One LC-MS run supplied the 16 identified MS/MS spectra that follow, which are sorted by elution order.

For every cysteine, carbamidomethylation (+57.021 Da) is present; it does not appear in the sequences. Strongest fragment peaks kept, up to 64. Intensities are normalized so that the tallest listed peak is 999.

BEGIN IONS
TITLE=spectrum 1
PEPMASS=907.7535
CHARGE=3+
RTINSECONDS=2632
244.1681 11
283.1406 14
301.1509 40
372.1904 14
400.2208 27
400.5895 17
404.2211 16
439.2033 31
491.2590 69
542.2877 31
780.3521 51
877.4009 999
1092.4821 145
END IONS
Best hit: SAAAVAASSNNAPAGGSSSASQPSSDSSAAR [high, 90%]
Modified residues: none | Chemical formula: C105H173N37O48 | Monoisotopic mass: 2720.2234 Da | From protein: Ubiquitin family protein (BN1205_064130, B6KDY1) | Observed mass: 2720.239 Da
Identified fragments: b4-H2O at 283.1406, b4 at 301.1509, b5 at 400.2208, y4 at 404.2211, y9 2+ at 439.2033, y5 at 491.2590, b7 at 542.2877, y8 at 780.3521, y9 at 877.4009, y11 at 1092.4821

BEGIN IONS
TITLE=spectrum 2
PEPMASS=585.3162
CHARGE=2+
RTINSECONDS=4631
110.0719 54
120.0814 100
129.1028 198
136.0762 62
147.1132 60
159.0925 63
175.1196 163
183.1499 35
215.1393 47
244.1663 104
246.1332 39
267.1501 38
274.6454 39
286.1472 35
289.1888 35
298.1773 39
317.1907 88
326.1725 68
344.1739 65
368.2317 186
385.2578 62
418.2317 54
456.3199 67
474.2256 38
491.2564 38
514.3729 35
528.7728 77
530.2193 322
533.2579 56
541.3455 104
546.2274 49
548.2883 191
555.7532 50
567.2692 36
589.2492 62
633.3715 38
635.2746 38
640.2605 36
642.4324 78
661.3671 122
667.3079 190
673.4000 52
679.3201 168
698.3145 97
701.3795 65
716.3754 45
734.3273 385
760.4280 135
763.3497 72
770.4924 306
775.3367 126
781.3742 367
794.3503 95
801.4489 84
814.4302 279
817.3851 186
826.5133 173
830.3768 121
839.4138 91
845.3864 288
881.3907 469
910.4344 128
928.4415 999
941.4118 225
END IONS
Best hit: IKFTFDEAAK [very high, 99%]
Modified residues: none | Chemical formula: C55H84N12O16 | Monoisotopic mass: 1168.6128 Da | From protein: Nucleosome assembly domain-containing protein (BN1205_082390, B9PTY1) | Observed mass: 1168.618 Da
Identified fragments: imm(F) at 120.0814, y1-H2O at 129.1028, y1 at 147.1132, y3 at 289.1888, y4 at 418.2317, y9 2+ at 528.7728, y5 at 533.2579, y7 at 781.3742, y8-H2O at 910.4344, y8 at 928.4415

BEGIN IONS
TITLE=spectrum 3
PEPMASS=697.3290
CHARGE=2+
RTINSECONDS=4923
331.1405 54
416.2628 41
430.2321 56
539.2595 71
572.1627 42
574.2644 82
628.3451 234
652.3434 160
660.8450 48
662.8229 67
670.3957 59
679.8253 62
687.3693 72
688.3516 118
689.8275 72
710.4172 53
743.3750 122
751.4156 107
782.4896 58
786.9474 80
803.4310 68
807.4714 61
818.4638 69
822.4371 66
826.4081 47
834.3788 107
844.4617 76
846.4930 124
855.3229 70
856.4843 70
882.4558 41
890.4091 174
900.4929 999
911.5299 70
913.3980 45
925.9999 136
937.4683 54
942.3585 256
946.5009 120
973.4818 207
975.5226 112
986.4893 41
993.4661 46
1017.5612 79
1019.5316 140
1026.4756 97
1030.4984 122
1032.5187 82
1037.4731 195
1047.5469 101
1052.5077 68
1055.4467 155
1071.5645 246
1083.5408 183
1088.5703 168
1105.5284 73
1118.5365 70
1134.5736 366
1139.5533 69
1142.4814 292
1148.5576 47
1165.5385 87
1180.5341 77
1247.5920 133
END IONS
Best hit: DIQFM[Oxidation]DPVAEGR [high, 90%]
Modified residues: oxidation on M5 | Chemical formula: C59H92N16O21S | Monoisotopic mass: 1392.6344 Da | From protein: Inner membrane complex protein IMC2A (BN1205_068950, B9Q8E3) | Observed mass: 1392.643 Da
Identified fragments: y10-H2O 2+ at 574.2644, y6 at 628.3451, y7 at 743.3750, y8-CH4SO at 826.4081, y8 at 890.4091, y9-CH4SO at 973.4818, y9 at 1037.4731, y10 at 1165.5385

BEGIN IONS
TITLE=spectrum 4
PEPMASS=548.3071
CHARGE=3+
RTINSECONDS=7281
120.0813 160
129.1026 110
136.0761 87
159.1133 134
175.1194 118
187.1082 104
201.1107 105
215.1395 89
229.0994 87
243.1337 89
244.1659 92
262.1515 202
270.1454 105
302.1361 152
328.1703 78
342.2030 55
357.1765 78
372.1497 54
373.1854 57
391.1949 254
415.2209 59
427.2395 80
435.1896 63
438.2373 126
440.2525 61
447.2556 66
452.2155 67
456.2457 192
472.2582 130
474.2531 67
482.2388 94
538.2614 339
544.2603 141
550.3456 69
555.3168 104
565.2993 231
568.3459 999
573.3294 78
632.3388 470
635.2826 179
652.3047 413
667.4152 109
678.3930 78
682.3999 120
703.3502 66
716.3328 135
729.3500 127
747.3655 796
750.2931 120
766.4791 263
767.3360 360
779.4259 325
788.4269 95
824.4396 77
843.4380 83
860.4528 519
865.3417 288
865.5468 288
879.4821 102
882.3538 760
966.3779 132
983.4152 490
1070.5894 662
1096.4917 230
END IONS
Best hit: SVTSVVPLIDGQAQTK [very high, 99%]
Modified residues: none | Chemical formula: C71H123N19O25 | Monoisotopic mass: 1641.8938 Da | From protein: Peptidase S15, putative (BN1205_071200, B9PQG3) | Observed mass: 1641.899 Da
Identified fragments: y1-H2O at 129.1026, a2 at 159.1133, b2 at 187.1082, b3-H2O at 270.1454, LID internal at 342.2030, b4-H2O at 357.1765, DGQA internal at 372.1497, y4 at 447.2556, b5-H2O at 456.2457, b5 at 474.2531, b6-H2O at 555.3168, b6 at 573.3294, y6 at 632.3388, y13 2+ at 678.3930, y7-H2O at 729.3500, y7 at 747.3655, y8 at 860.4528, y10 at 1070.5894

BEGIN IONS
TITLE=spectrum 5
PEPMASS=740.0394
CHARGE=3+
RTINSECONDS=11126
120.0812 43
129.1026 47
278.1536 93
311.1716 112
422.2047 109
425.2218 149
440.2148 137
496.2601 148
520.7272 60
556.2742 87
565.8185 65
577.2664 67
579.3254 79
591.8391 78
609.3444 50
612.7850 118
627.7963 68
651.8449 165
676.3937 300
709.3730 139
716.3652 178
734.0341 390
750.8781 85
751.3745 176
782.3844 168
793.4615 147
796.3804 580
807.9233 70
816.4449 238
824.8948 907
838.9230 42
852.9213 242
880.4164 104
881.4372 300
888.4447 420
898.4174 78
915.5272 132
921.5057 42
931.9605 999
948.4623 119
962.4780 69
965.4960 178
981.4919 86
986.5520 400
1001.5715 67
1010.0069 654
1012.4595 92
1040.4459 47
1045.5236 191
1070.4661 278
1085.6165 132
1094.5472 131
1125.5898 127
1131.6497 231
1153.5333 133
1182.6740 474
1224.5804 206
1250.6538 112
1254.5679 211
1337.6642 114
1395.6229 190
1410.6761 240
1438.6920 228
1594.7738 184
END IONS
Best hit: QAGVTLPRPLDGDECIAFMK [very high, 99%]
Modified residues: only the fixed ones | Chemical formula: C96H156N26O30S2 | Monoisotopic mass: 2217.0922 Da | From protein: Lysine--tRNA ligase (BN1205_043580, B9Q018) | Observed mass: 2217.096 Da
Identified fragments: imm(F) at 120.0812, y1-H2O at 129.1026, y2 at 278.1536, y3 at 425.2218, b5-NH3 at 440.2148, y4 at 496.2601, b11-H2O 2+ at 565.8185, PRPLD internal at 579.3254, y5 at 609.3444, b13-H2O 2+ at 651.8449, b14-H2O 2+ at 716.3652, p-H2O 3+ at 734.0341, b15-H2O 2+ at 796.3804, y14 2+ at 824.8948, b16-H2O 2+ at 852.9213, y15 2+ at 881.4372, b17-H2O 2+ at 888.4447, y7 at 898.4174, y16 2+ at 931.9605, y17 2+ at 981.4919, y18 2+ at 1010.0069, y19 2+ at 1045.5236, y9 at 1070.4661, y12 at 1395.6229

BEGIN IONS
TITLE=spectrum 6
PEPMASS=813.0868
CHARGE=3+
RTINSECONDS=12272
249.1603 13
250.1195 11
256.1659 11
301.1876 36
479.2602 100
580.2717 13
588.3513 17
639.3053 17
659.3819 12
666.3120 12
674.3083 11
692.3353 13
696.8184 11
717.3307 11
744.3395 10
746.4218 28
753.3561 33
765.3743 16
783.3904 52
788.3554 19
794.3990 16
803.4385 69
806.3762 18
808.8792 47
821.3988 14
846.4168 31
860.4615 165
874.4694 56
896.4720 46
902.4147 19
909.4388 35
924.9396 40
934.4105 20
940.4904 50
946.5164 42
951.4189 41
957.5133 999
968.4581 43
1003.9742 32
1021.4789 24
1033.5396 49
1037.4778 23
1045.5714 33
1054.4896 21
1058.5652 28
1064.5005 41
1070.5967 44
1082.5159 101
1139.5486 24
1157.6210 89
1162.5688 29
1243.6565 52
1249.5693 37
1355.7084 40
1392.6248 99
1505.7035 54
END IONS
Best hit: IYSTLDQFNPTSLPGGSALNSVR [very high, 99%]
Modified residues: none | Chemical formula: C107H169N29O36 | Monoisotopic mass: 2436.2285 Da | Observed mass: 2436.239 Da
Identified fragments: a2 at 249.1603, y10 2+ at 479.2602, y5 at 588.3513, y6 at 659.3819, y7 at 746.4218, y8 at 803.4385, b7 at 821.3988, y9 at 860.4615, y10-NH3 at 940.4904, y10 at 957.5133, b8 at 968.4581, b9-H2O at 1064.5005, y11 at 1070.5967, b9 at 1082.5159, y12 at 1157.6210, y22 2+ at 1162.5688, y14 at 1355.7084

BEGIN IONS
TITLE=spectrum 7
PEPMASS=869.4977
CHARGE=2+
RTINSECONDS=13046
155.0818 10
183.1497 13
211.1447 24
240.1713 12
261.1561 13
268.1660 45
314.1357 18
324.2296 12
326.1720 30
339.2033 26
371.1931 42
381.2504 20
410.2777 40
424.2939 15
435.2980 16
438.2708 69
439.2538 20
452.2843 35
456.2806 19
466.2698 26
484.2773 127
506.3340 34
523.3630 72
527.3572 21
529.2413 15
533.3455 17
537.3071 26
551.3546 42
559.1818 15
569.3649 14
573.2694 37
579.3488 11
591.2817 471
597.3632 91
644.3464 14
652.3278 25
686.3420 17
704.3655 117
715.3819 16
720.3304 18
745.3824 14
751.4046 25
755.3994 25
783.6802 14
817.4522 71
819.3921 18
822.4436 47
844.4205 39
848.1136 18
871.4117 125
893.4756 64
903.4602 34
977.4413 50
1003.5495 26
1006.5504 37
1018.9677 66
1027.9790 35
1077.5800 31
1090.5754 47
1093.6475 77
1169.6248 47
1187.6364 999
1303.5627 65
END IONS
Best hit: AVGPLIPSSVIIPTDMK [high, 90%]
Modified residues: none | Chemical formula: C79H136N18O23S | Monoisotopic mass: 1736.9746 Da | From protein: Putative thioredoxin (BN1205_038570, B6KPH1) | Observed mass: 1736.981 Da
Identified fragments: GP internal at 155.0818, PL-CO internal at 183.1497, PL internal at 211.1447, GPL internal at 268.1660, PTD internal at 314.1357, PLI internal at 324.2296, PSSV internal at 371.1931, GPLI internal at 381.2504, a5 at 410.2777, b5 at 438.2708, PSSVI internal at 484.2773, a6 at 523.3630, b6-H2O at 533.3455, b6 at 551.3546, y5-H2O at 573.2694, y5 at 591.2817, PSSVII internal at 597.3632, y6 at 704.3655, y7 at 817.4522, y9 at 1003.5495, y10 at 1090.5754, y11-H2O at 1169.6248, y11 at 1187.6364

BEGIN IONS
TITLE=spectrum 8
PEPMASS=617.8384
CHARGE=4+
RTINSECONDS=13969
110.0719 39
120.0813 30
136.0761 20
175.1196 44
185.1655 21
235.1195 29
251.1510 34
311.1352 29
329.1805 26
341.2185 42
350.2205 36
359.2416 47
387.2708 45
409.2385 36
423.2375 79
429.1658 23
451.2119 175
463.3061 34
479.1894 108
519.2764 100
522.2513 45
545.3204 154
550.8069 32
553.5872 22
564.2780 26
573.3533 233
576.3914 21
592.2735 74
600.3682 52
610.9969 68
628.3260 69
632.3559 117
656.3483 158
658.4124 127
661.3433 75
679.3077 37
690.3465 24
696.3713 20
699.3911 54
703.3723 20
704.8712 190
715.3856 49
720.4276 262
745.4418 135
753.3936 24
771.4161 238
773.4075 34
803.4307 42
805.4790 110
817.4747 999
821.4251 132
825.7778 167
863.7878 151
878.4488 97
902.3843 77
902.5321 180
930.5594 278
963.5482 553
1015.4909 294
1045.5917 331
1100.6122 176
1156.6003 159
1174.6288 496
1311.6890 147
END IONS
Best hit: LVHLLHNPDTDLHFALLCIAR [very high, 99%]
Modified residues: only the fixed ones | Chemical formula: C112H178N32O29S | Monoisotopic mass: 2467.3158 Da | From protein: Vacuolar protein sorting-associated protein 35 (BN1205_102760, B6KFQ5) | Observed mass: 2467.324 Da
Identified fragments: imm(H) at 110.0719, imm(F) at 120.0813, y1 at 175.1196, a2 at 185.1655, b3 at 350.2205, y3 at 359.2416, PDTD internal at 429.1658, b4 at 463.3061, y4 at 519.2764, y9 2+ at 550.8069, b5 at 576.3914, b11 2+ at 628.3260, y5 at 632.3559, y11-NH3 2+ at 656.3483, PDTDLH internal at 679.3077, y12 2+ at 715.3856, y6 at 745.4418, b13 2+ at 753.3936, y14 2+ at 821.4251, y15 2+ at 878.4488, y8 at 963.5482, y9 at 1100.6122, y11-NH3 at 1311.6890

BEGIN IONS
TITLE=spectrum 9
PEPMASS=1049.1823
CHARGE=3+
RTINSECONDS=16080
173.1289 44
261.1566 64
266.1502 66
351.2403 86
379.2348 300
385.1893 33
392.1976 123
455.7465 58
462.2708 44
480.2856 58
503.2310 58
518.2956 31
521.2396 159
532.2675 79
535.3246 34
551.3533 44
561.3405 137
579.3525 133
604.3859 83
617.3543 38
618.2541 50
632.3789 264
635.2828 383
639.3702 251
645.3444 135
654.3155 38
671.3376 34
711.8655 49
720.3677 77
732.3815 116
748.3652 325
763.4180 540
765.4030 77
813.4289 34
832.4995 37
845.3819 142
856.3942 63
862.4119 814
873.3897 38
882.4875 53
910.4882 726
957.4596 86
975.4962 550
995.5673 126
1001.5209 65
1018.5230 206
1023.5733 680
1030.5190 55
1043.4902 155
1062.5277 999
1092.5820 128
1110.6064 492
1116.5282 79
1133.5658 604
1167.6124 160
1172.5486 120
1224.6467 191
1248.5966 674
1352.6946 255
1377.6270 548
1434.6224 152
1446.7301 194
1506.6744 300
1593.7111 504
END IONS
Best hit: TVPPALPGVMFLSGGQSEEDASLNLNEMNK [very high, 99%]
Modified residues: none | Chemical formula: C135H217N35O47S2 | Monoisotopic mass: 3144.5108 Da | From protein: Fructose-bisphosphate aldolase 1 (ald-1, Q8I8I2) | Observed mass: 3144.525 Da
Identified fragments: a2 at 173.1289, y2 at 261.1566, PPA internal at 266.1502, PPAL internal at 379.2348, PGVM internal at 385.1893, y3 at 392.1976, y4-H2O at 503.2310, y4 at 521.2396, PALPGV internal at 535.3246, a6 at 551.3533, b6-H2O at 561.3405, b6 at 579.3525, y5-NH3 at 618.2541, y5 at 635.2828, PGVMFL internal at 645.3444, y6 at 748.3652, b9 at 832.4995, y7-NH3 at 845.3819, y7 at 862.4119, y8 at 975.4962, y9 at 1062.5277, b11 at 1110.6064, y10 at 1133.5658, y11 at 1248.5966, y12 at 1377.6270, y13 at 1506.6744, y14 at 1593.7111

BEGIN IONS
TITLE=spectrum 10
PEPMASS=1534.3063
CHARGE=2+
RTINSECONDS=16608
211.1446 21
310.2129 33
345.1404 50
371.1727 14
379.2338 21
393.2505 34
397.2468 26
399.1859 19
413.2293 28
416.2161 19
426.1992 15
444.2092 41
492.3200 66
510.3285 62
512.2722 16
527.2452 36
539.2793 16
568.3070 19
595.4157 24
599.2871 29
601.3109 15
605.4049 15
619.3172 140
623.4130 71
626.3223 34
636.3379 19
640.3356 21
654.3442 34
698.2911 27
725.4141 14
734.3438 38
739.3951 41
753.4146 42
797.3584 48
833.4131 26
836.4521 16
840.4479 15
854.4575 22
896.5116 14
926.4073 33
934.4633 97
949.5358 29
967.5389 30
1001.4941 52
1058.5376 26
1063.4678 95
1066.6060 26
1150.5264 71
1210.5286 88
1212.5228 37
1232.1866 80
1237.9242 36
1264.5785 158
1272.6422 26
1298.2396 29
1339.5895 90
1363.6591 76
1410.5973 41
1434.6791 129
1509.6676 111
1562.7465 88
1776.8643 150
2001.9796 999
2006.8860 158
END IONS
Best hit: GTDAVPIVSLLPGATLQAVNSETVDQSTQR [very high, 99%]
Modified residues: none | Chemical formula: C130H219N37O48 | Monoisotopic mass: 3066.5833 Da | From protein: SAG-related sequence SRS22B (TGRH88_032080, A0A7J6K9W2) | Observed mass: 3066.598 Da
Identified fragments: PI internal at 211.1446, VPI internal at 310.2129, b4 at 345.1404, PIVS internal at 397.2468, a5 at 416.2161, b5-H2O at 426.1992, b5 at 444.2092, PIVSL internal at 510.3285, PGATLQ internal at 568.3070, y5-H2O at 601.3109, y5 at 619.3172, PIVSLL internal at 623.4130, b7-H2O at 636.3379, b7 at 654.3442, y6 at 734.3438, b8 at 753.4146, y7 at 833.4131, b9 at 840.4479, y8 at 934.4633, y19 2+ at 1001.4941, b11 at 1066.6060, y10 at 1150.5264, y11 at 1264.5785, y12 at 1363.6591, y13 at 1434.6791, y14 at 1562.7465, y16 at 1776.8643, y19 at 2001.9796

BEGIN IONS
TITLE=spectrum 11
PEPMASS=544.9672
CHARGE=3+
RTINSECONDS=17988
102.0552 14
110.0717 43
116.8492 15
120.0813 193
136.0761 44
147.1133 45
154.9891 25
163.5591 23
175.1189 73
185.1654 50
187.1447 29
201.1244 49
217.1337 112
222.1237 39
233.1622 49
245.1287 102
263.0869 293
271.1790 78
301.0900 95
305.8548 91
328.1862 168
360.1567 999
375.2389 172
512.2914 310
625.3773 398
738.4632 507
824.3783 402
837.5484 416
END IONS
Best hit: SSFM[Oxidation]DVLVLIHSIR [high, 90%]
Modified residues: oxidation on M4 | Chemical formula: C73H121N19O21S | Monoisotopic mass: 1631.8705 Da | Observed mass: 1631.880 Da
Identified fragments: imm(H) at 110.0717, imm(F) at 120.0813, y1 at 175.1189, y2-NH3 at 271.1790, DVL internal at 328.1862, y3 at 375.2389, y4 at 512.2914, y5 at 625.3773, y6 at 738.4632

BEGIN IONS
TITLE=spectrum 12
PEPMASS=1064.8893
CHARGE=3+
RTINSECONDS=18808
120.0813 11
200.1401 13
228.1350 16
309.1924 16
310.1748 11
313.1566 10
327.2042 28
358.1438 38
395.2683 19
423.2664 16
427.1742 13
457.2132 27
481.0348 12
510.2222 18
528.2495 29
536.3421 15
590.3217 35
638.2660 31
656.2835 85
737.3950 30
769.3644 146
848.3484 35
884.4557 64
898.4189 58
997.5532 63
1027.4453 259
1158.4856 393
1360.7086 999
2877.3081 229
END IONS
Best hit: QVVLLGNDITFQGGSFGVPEHLFFTQVSR [high, 90%]
Modified residues: none | Chemical formula: C147H222N38O42 | Monoisotopic mass: 3191.6404 Da | Observed mass: 3191.646 Da
Identified fragments: imm(F) at 120.0813, a2 at 200.1401, b2 at 228.1350, b3-H2O at 309.1924, b3-NH3 at 310.1748, b3 at 327.2042, b4-NH3 at 423.2664, b5-NH3 at 536.3421, y5 at 590.3217, y6 at 737.3950, y7 at 884.4557, y8 at 997.5532, y11 at 1360.7086

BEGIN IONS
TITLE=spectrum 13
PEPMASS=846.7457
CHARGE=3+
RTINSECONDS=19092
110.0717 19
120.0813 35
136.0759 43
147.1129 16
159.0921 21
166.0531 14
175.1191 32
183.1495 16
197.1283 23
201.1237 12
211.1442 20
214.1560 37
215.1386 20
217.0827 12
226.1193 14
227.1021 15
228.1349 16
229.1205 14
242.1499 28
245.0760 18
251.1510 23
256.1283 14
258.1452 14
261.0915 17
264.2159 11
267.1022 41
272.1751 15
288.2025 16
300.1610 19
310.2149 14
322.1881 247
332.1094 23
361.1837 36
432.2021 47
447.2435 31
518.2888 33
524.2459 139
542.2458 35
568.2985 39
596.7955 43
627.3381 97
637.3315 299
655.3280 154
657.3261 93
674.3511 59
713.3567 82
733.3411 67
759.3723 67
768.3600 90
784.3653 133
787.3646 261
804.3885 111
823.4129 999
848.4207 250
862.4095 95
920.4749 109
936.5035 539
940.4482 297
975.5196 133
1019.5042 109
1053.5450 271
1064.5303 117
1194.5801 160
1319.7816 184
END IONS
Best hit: QIFFHMPLSEDEQLWLSDFR [high, 90%]
Modified residues: none | Chemical formula: C118H168N28O33S | Monoisotopic mass: 2537.2049 Da | Observed mass: 2537.215 Da
Identified fragments: imm(H) at 110.0717, imm(F) at 120.0813, imm(W) at 159.0921, y1 at 175.1191, PL-CO internal at 183.1495, LS internal at 201.1237, PL internal at 211.1442, a2 at 214.1560, SE internal at 217.0827, b2 at 242.1499, ED internal at 245.0760, y2 at 322.1881, SED internal at 332.1094, FFH internal at 432.2021, y4 at 524.2459, PLSED internal at 542.2458, y5 at 637.3315, b6-NH3 at 787.3646, b6 at 804.3885, y6 at 823.4129, y7 at 936.5035

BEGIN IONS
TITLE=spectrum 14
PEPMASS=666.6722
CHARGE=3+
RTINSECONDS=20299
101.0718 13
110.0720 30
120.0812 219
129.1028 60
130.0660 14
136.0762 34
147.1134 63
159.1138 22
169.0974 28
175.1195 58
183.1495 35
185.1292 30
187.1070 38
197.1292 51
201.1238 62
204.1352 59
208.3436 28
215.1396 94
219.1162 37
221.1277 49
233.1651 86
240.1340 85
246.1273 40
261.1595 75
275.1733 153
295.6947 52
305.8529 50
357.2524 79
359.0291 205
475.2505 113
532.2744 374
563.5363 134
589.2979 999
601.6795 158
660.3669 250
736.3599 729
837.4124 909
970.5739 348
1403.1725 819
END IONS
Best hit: VSALCIFADAITFGGAEAGK [high, 90%]
Modified residues: only the fixed ones | Chemical formula: C89H140N22O28S | Monoisotopic mass: 1996.9928 Da | From protein: HEAT repeat-containing protein (BN1205_106360, B6KR25) | Observed mass: 1996.995 Da
Identified fragments: imm(F) at 120.0812, y1-H2O at 129.1028, y1 at 147.1134, a2 at 159.1138, b2-H2O at 169.0974, AL internal at 185.1292, b2 at 187.1070, IT-H2O internal at 197.1292, y2 at 204.1352, IT internal at 215.1396, IF-CO internal at 233.1651, b3-H2O at 240.1340, IF internal at 261.1595, y3 at 275.1733, y5 at 475.2505, y6 at 532.2744, y7 at 589.2979, y8 at 736.3599, y9 at 837.4124

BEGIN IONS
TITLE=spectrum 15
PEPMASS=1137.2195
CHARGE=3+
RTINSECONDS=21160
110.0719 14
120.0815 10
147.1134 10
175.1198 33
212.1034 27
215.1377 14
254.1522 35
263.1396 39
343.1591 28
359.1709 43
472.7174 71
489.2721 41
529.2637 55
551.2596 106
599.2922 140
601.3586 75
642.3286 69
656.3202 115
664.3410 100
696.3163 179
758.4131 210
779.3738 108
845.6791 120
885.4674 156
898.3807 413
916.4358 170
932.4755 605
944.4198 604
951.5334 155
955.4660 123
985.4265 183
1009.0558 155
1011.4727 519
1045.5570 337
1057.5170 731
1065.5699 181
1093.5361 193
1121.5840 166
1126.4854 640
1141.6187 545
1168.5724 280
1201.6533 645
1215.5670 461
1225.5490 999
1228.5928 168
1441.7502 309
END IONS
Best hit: REEGQMNVIGTLLGTVSEGNVVDISDCFVDR [high, 90%]
Modified residues: only the fixed ones | Chemical formula: C142H233N41O52S2 | Monoisotopic mass: 3408.6290 Da | From protein: Eukaryotic translation initiation factor 3 subunit 5, putative (BN1205_068970, B9PN38) | Observed mass: 3408.637 Da
Identified fragments: imm(F) at 120.0815, y1 at 175.1198, TL internal at 215.1377, b8 2+ at 472.7174, b9 2+ at 529.2637, b11-H2O 2+ at 599.2922, b12-NH3 2+ at 656.3202, y5 at 696.3163, y7 at 898.3807, a8 at 916.4358, b8 at 944.4198, y8 at 1011.4727, b9 at 1057.5170, y9 at 1126.4854, y22-NH3 2+ at 1168.5724, b11 at 1215.5670, y10 at 1225.5490, b13 at 1441.7502

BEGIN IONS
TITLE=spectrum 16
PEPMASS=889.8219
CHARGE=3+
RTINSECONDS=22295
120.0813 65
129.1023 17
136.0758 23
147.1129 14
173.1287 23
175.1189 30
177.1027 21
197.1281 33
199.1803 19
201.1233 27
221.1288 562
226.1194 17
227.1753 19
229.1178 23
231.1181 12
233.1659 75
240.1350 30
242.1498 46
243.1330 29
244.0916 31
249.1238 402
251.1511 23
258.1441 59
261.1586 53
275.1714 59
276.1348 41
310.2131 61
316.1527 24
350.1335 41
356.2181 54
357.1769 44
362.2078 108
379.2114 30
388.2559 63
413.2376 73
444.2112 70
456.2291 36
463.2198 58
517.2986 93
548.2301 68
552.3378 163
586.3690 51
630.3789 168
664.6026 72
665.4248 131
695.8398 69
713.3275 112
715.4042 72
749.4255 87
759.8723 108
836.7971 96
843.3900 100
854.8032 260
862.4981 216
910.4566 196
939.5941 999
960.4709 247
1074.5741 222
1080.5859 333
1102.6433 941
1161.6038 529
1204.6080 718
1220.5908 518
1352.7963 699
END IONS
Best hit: TFIFSDLSYIQHLYPVILEIQK [high, 90%]
Modified residues: none | Chemical formula: C129H195N27O34 | Monoisotopic mass: 2666.4360 Da | Observed mass: 2666.444 Da
Identified fragments: imm(F) at 120.0813, y1-H2O at 129.1023, imm(Y) at 136.0758, y1 at 147.1129, LS-CO internal at 173.1287, PV internal at 197.1281, IL-CO internal at 199.1803, LS internal at 201.1233, a2 at 221.1288, IL internal at 227.1753, DL internal at 229.1178, FI-CO internal at 233.1659, IQ internal at 242.1498, LE internal at 243.1330, b2 at 249.1238, HL internal at 251.1511, y2-NH3 at 258.1441, FI internal at 261.1586, y2 at 275.1714, PVI internal at 310.2131, SDL internal at 316.1527, FSD internal at 350.1335, ILE internal at 356.2181, b3 at 362.2078, IQH internal at 379.2114, y3 at 388.2559, IFSD internal at 463.2198, y4 at 517.2986, PVILE internal at 552.3378, y5 at 630.3789, PVILEI internal at 665.4248, y8 at 939.5941, y9 at 1102.6433, y11 at 1352.7963

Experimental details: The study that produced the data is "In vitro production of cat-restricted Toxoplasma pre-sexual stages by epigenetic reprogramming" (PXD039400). The study covers Homo sapiens and Toxoplasma gondii RH. The study tests whether the transcription factors AP2XII-1 and AP2XI-2 repress merozoite genes in Toxoplasma tachyzoites. Human fibroblasts were infected with an RH strain in which both factors carry auxin-inducible degrons. The cells were treated with indole-3-acetic acid for 24, 32 or 48 h or mock-treated, and whole-proteome changes were measured in three biological replicates per condition. Experimental condition: strain: RH AP2XII-1 mAID / AP2XI-2 mAID; material: infected human foreskin fibroblast cells; genotype: AP2XII-1 and AP2XI-2 conditional double knockdown (auxin-inducible degron); treatment: indole-3-acetic acid (AP2 depletion); time: 48 h; medium: DMEM with 10% fetal bovine serum. Digestion protease: trypsin. The peptides were measured on Q Exactive HF.